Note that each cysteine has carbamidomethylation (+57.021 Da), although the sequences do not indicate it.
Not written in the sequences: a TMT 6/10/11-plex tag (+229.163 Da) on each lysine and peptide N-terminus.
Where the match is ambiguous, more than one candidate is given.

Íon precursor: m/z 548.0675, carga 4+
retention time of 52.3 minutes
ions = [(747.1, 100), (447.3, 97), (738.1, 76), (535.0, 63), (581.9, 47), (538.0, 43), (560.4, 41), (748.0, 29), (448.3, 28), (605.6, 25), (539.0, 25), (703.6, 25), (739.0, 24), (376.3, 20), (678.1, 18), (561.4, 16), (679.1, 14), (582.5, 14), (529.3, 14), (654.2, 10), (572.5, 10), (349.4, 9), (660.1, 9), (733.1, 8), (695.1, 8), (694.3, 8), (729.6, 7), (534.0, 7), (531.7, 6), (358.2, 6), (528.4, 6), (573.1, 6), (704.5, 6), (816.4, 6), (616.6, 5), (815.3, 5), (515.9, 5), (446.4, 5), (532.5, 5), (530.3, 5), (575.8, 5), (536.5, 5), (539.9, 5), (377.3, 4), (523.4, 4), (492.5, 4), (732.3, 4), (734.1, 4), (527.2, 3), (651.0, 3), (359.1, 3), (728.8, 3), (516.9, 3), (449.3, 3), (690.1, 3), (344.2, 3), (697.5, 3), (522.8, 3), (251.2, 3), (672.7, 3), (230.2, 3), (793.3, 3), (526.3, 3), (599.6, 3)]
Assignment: KQPGSSTSSSSHLAK
Confidence in the match: 0.99
PTMs: only the fixed ones
Chemical formula: C85[13C]12H164N23[15N]3O30
Monoisotopic mass: 2188.2420 Da
Error: -0.5 ppm
Cleavages seen: 9 of 14
From protein: ORC ubiquitin ligase 1 (OBI1, Q5W0B1)
Protein's organism: Homo sapiens
Observed mass: 2188.241 Da
Interpreted peaks: y1 376.3 | y1 iso1 377.3 | y2 447.3 | y2 iso1 448.3 | y8^2 523.4 | y14^3 535.0 | y3 560.4 | y3 iso1 561.4 | b13^3 581.9 | b14^3 605.6 | b9^2 660.1 | b10^2 703.6 | y13^2 738.1 | b11^2 747.1

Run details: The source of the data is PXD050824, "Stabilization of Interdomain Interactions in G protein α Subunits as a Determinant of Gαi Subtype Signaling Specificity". Organism: Homo sapiens. Enzymatic digestion was performed using trypsin. The instrument was Orbitrap Fusion, and the fragmentation method was CID. The fragment scans are low resolution (about ±0.5 m/z).